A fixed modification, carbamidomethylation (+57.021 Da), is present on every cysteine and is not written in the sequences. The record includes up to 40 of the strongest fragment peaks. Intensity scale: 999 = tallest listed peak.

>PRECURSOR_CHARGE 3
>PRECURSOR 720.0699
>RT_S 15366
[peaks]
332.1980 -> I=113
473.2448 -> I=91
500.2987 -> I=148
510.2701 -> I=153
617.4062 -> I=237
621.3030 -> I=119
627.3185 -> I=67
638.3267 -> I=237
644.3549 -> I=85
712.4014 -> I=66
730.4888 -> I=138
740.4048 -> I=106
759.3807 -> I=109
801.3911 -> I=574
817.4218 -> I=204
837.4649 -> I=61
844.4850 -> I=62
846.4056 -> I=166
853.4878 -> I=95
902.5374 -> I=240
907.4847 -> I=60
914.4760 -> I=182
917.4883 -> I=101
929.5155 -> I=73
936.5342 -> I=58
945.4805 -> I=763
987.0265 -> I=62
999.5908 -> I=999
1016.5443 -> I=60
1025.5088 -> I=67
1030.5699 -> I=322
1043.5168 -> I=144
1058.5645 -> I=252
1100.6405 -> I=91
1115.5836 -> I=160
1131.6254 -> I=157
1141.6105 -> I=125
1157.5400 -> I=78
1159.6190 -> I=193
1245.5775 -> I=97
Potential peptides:
1) VSDYRPVQITPGDLPFLLK (90%)
PTMs: none; Formula: C101H160N24O28; Calculated mass: 2157.1834 Da; Mass error: +2.1 ppm; Explained intensity: 60%; Backbone bonds with an ion: 8 of 18; Measured neutral mass: 2157.188 Da; Order not shown by the fragments: V1-R5, P6-V7, G12-D13, P15-K19
Fragment annotation: {"b(8)++": 473.2448, "y(9)++": 500.2987, "y(5)+": 617.4062, "b(5)+": 621.3030, "int(PGDLPF)": 627.3185, "y(6)+": 730.4888, "b(7)+": 817.4218, "y(8)+": 902.5374, "a(8)+": 917.4883, "b(8)+": 945.4805, "y(9)+": 999.5908, "a(9)+": 1030.5699, "b(9)+": 1058.5645, "y(10)+": 1100.6405, "a(10)+": 1131.6254, "b(10)-H2O+": 1141.6105, "b(10)+": 1159.6190}
Further peaks fit a co-eluting peptide: ALLELQM[Oxidation]DGEEIYQTFSR (3+), giving y(4)+ 510.2701, y(5)+ 638.3267, y(6)+ 801.3911, y(7)+ 914.4760, y(8)+ 1043.5168, b(11)+ 1245.5775

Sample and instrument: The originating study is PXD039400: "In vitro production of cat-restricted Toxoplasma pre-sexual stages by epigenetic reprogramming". Organisms in this study: Homo sapiens and Toxoplasma gondii RH. Recorded for this sample: strain: RH AP2XII-1 mAID / AP2XI-2 mAID; material: infected human foreskin fibroblast cells; genotype: AP2XII-1 and AP2XI-2 conditional double knockdown (auxin-inducible degron); treatment: indole-3-acetic acid (AP2 depletion); time: 48 h; medium: DMEM with 10% fetal bovine serum. The digesting enzyme was trypsin. Measurements were performed with Q Exactive HF as the instrument.